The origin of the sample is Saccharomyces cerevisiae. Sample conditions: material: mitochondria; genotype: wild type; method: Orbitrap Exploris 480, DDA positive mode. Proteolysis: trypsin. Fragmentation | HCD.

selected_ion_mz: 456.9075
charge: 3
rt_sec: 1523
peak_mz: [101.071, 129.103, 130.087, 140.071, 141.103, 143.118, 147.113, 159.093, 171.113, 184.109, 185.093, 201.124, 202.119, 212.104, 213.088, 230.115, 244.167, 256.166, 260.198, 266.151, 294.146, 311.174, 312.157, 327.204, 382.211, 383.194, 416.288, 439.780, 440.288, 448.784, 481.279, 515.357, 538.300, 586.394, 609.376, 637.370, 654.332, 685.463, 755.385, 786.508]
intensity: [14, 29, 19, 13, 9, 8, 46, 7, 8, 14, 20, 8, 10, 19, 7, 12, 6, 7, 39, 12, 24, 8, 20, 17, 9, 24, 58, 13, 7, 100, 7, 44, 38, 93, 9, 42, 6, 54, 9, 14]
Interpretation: IWSNITHENVR (0.60)
Annotated peaks: [(755.385, "y6"), (159.093, "immonium W"), (654.332, "y5")]